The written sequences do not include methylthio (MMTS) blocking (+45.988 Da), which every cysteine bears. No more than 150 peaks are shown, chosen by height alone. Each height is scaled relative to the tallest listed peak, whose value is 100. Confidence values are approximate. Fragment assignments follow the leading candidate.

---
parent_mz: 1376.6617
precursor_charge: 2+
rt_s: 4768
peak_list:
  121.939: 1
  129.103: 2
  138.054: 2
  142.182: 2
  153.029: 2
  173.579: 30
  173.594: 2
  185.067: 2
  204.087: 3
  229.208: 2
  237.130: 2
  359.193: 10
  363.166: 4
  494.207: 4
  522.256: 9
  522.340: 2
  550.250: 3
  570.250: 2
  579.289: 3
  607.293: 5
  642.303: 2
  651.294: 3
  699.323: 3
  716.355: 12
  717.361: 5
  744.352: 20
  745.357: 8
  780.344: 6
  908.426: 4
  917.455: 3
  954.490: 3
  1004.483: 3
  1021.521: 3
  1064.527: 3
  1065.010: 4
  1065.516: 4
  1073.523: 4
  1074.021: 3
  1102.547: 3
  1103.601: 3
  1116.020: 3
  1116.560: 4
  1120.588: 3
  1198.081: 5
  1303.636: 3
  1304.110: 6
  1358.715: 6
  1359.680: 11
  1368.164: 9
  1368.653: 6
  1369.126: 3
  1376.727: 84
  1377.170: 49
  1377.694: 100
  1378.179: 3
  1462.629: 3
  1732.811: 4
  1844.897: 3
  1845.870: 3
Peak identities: 359.193 [y3 +PDK], 522.256 [y4 +Y], 651.294 [y5 +E], 780.344 [y6 +E], 908.426 [y7 +K], 1021.521 [y8 +I], 1120.588 [y9 +V], 1073.523 [y18(2+)], 363.166 [b3 +FSQ], 494.207 [b4 +M], 607.293 [b5 +L], 744.352 [b6 +H], 954.490 [b8 +PI], 1844.897 [b16], 129.103 [y1-H2O], 1004.483 [y8-NH3], 1064.527 [y18-H2O(2+)], 1065.010 [y18-NH3(2+)], 716.355 [a6], 1368.164 [p-NH3(2+)], 550.250 [internal KEEY], 717.361 [a6 iso1], 745.357 [b6 iso1], 1065.516 [y18-NH3(2+) iso1], 1074.021 [y18(2+) iso1]
Top hit: FSQMLHPIFEEASDVIKEEYPDK (prob. 99%)
Modifications: none
Chemical formula: C125H186N28O40S
Monoisotopic mass: 2751.3102 Da
Mass error: -0.5 ppm
Bond coverage: 12 of 22
From protein: Endoplasmic reticulum resident protein 44 (Erp44, Q9D1Q6)
Location: 60-82
Taxon: Mus musculus
Observed mass: 2751.309 Da
Order taken from the database: F1-Q3, P7-I8, F9-D14, P21-K23

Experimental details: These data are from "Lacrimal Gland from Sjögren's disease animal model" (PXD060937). The sample originates from Mus musculus. Sample details: material: lacrimal gland; strain: NOR/LtJ (NOD-derived); health: Sjögren's disease model (dry eye); time: 38 weeks of age; extract: urea lysate, S-Trap tryptic digest. Proteins were cut into peptides with trypsin. The instrument in this experiment was Orbitrap Fusion ETD; ions were fragmented by HCD.